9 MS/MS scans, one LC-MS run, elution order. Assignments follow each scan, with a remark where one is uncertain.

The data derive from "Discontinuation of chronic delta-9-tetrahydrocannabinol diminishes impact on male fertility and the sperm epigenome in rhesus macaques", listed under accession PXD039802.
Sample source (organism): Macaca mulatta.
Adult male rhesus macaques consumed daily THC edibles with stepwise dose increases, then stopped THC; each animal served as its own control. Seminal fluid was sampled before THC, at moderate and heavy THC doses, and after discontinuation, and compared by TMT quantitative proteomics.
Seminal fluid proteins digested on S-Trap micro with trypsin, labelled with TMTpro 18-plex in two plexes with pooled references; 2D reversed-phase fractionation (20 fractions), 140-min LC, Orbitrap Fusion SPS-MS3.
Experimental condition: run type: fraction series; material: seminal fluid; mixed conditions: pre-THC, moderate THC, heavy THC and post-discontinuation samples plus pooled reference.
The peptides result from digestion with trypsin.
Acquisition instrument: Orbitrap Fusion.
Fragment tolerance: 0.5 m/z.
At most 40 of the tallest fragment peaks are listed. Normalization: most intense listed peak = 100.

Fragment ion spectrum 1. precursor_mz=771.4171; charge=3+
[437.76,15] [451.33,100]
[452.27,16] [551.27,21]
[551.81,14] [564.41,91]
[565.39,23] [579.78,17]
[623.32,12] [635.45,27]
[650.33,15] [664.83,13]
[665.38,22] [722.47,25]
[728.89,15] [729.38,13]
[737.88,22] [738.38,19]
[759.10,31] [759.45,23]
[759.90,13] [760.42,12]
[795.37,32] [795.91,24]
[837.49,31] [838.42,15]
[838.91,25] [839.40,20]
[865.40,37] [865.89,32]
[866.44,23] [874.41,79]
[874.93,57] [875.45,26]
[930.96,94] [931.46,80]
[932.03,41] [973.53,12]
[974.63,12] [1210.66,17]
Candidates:
#1 (+304.21)-SHVMDVQGSTQDSAIK(+304.21) as its M+1 isotope	99%
Marked peaks:
y1: 451.33
b15(2+): 930.96
y2: 564.41
b5 or b14(2+): 874.41
b14-H2O(2+): 865.40
b12(2+): 795.37
y5: 837.49
y3: 635.45
b13(2+): 838.91
y4: 722.47
b4: 759.45
y2 isotope: 565.39
b11(2+): 737.88
b7(2+): 551.27
b8(2+): 579.78
y9: 1210.66
y1 isotope: 452.27
y5 isotope: 838.42
b11-H2O(2+): 728.89
b5(2+): 437.76
b10-H2O(2+): 664.83
b6: 973.53
b9(2+): 623.32

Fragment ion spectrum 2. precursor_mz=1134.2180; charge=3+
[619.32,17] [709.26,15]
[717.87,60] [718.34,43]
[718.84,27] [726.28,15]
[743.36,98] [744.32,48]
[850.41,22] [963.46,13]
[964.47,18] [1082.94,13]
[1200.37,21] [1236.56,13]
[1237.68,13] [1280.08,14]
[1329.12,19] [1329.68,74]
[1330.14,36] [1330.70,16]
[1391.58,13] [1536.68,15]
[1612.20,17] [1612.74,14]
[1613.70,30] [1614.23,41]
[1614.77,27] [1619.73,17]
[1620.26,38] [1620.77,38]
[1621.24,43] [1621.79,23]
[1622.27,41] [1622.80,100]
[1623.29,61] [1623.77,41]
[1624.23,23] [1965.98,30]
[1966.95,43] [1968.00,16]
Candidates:
#1 (+304.21)-SNLC(+57.02)ALC(+57.02)IGNEQ(+0.98)GEDK(+304.21)C(+57.02)VPNNNER	45%
#2 (+304.21)-SNLC(+57.02)ALC(+57.02)IGN(+0.98)EQGEDK(+304.21)C(+57.02)VPNNNER	20%
#3 (+304.21)-SNLC(+57.02)ALC(+57.02)IGNEQGEDK(+304.21)C(+57.02)VPNN(+0.98)NER	5%
#4 other	30%
Same sequence; the site is what is uncertain.
Marked peaks under the best match:
y6: 743.36
b18(2+): 1329.68
y9(2+): 717.87
y6 isotope: 744.32
b15: 1966.95
b23(2+): 1614.23
b5: 850.41
b16(2+): 1200.37
b3: 619.32
b15 isotope: 1968.00
y6-NH3: 726.28
b11: 1536.68
b17(2+): 1280.08
y21(2+): 1391.58
b6: 963.46
b8: 1236.56
y16(2+): 1082.94
b8 isotope: 1237.68

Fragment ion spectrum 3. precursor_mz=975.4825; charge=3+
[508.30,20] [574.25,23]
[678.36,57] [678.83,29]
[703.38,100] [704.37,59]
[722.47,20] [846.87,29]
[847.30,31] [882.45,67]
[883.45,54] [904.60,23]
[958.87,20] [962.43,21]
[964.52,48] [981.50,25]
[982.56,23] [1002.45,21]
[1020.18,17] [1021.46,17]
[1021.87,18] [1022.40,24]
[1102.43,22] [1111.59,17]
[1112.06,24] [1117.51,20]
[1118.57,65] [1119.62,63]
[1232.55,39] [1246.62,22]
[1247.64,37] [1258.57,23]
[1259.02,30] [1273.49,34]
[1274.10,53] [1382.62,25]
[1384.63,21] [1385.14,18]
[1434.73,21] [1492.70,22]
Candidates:
#1 (+304.21)-LGVEPSDDDC(+57.02)VSVQ(+0.98)HVC(+57.02)TIVSFR	80%
#2 (+304.21)-LGVEPSDDDC(+57.02)VSVQHVC(+57.02)TIVSFR as its M+1 isotope	10%
The extra dalton could be deamidation or an isotope peak.
Marked peaks under the best match:
b4: 703.38
y7: 882.45
y9: 1118.57
b4 isotope: 704.37
y8-NH3: 964.52
b9: 1232.55
y10: 1247.64
y14(2+): 847.30
b20(2+): 1259.02
y8: 981.50
b16(2+): 1022.40
b3: 574.25
y15(2+): 904.60
b17(2+) or y19-H2O(2+): 1102.43
b7: 1002.45
y16(2+): 962.43
y4: 508.30
b8: 1117.51
y6: 722.47
y19(2+): 1111.59

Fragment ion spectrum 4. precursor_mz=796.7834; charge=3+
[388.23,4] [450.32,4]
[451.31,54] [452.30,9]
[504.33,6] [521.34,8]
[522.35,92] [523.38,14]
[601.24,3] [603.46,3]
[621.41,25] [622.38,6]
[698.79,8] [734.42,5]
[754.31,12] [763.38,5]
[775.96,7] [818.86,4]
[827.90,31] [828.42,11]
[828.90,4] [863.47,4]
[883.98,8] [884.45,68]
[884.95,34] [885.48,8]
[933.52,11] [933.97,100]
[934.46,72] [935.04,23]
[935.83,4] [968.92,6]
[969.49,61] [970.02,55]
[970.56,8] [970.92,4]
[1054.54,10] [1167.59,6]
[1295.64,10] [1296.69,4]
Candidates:
#1 (+304.21)-GSQTNYVLQTEELVAK(+304.21)	99%
Marked peaks:
b14(2+): 933.97
y2: 522.35
b13(2+): 884.45
b15(2+): 969.49
y1: 451.31
b12(2+): 827.90
y3: 621.41
y2 isotope: 523.38
b11-H2O(2+): 754.31
b7: 1054.54
b9: 1295.64
y1 isotope: 452.30
b10(2+): 698.79
b8: 1167.59
y2-H2O: 504.33
y3 isotope: 622.38
b11(2+): 763.38
y4: 734.42
b9 isotope: 1296.69
b12-H2O(2+): 818.86
y5: 863.47
y3-H2O: 603.46

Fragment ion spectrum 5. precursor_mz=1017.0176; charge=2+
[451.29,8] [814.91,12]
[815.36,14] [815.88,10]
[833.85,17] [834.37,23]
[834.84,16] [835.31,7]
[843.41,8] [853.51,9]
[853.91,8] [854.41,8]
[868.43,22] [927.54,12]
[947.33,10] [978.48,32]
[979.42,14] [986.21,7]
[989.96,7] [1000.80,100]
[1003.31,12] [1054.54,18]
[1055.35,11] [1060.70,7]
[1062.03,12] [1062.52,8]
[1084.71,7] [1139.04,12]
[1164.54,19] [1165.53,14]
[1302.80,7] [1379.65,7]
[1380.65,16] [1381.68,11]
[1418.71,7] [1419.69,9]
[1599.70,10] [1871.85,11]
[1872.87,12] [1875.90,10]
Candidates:
#1 (+304.21)-EAFTDADNFGIQFPR as its M+1 isotope	50%
#2 other	50%
Marked peaks:
y8: 978.48
b5: 868.43
y10: 1164.54
b7: 1054.54
y12: 1380.65
y8 isotope: 979.42
y10 isotope: 1165.53
y12 isotope: 1381.68
b7 isotope: 1055.35

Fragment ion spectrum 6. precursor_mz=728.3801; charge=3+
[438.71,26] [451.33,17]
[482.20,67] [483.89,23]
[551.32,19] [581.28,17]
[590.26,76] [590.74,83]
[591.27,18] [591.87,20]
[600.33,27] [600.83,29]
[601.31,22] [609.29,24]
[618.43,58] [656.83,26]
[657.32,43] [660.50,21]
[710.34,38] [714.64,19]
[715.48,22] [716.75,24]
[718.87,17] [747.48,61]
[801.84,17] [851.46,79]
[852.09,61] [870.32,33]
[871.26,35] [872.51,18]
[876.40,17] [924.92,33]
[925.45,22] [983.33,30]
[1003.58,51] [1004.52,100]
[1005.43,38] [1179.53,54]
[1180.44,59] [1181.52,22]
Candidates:
#1 (+304.21)-TVIEQ(+0.98)QPVLC(+57.02)EVFC(+57.02)R	90%
#2 (+304.21)-TVIEQQ(+0.98)PVLC(+57.02)EVFC(+57.02)R	10%
Same sequence; the site is what is uncertain.
Marked peaks under the best match:
b6: 1004.52
y9(2+): 590.74
b12(2+): 851.46
y3: 482.20
b4: 747.48
b3: 618.43
y9: 1179.53
b9(2+): 657.32
b6 isotope: 1005.43
y5: 710.34
b13(2+): 924.92
y6: 870.32
y7: 983.33
b8(2+): 600.83
b3-H2O: 600.33
b7(2+): 551.32
y11(2+): 718.87
y4: 581.28
b11(2+): 801.84
b5: 876.40

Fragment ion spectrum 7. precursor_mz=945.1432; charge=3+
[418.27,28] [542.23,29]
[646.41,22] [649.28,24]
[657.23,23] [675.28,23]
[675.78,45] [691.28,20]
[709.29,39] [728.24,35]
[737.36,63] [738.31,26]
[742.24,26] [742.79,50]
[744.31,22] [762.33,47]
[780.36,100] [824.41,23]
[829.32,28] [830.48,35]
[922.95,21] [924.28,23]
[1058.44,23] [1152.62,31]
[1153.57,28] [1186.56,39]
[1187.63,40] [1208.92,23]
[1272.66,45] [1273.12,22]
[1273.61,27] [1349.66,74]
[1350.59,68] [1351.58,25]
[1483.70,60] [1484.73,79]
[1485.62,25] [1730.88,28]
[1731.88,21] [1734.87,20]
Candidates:
#1 (+304.21)-LPEADDIQYPSMLLLTADHDDR as its M+1 isotope	45%
#2 (+304.21)-LPEADDIQ(+0.98)YPSMLLLTADHDDR	10%
#3 other	45%
The extra dalton could be deamidation or an isotope peak.
Marked peaks under the best match:
b9: 1349.66
b9 isotope: 1350.59
y13: 1483.70
y13(2+): 742.79
b8: 1186.56
y6: 728.24
b5: 830.48
y4: 542.23
b1: 418.27
y7: 829.32
b7: 1058.44
b9(2+): 675.28
y5: 657.23

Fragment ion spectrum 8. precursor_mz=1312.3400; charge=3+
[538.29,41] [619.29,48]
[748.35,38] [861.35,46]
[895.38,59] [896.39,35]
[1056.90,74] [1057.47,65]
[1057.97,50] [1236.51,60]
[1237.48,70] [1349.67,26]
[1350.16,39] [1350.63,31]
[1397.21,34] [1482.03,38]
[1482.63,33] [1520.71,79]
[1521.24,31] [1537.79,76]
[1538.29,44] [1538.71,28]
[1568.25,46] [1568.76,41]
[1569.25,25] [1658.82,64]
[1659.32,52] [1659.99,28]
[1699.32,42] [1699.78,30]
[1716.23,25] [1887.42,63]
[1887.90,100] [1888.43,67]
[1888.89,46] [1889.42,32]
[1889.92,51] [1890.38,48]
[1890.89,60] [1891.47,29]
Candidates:
#1 (+304.21)-AQDEIPALSVSRPQ(+0.98)TGLSFLGPEPEDLEDLYSR	55%
#2 other	45%
Marked peaks:
b26(2+): 1520.71
y28(2+): 1537.79
b21(2+): 1237.48
y30(2+): 1658.82
y10: 1236.51
y7: 895.38
b3: 619.29
b5: 861.35
b27-H2O(2+): 1568.25
b29(2+): 1699.32
y4: 538.29
b23(2+): 1350.16
b4: 748.35
y7 isotope: 896.39
y25(2+): 1397.21
y31(2+): 1716.23

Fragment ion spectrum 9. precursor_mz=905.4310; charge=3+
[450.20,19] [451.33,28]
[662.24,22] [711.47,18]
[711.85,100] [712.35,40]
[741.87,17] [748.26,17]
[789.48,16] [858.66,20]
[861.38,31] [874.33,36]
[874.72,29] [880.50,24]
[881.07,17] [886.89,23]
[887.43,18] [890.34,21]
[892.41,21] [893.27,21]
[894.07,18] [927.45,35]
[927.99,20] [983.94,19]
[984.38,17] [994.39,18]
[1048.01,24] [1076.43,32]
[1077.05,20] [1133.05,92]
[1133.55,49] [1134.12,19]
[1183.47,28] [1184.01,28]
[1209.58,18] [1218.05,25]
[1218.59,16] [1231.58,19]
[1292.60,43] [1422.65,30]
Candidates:
#1 (+304.21)-STC(+57.02)SGDSGGPLVC(+57.02)DGVLQGITSWG	60%
#2 other	40%
Marked peaks:
b12(2+): 711.85
b20(2+): 1133.05
y12: 1292.60
b16(2+): 927.45
b19(2+): 1076.43
y8: 861.38
b12: 1422.65
b21(2+): 1183.47
b22-H2O(2+): 1218.05
b18(2+): 1048.01
b17(2+): 983.94
y4: 450.20
y7: 748.26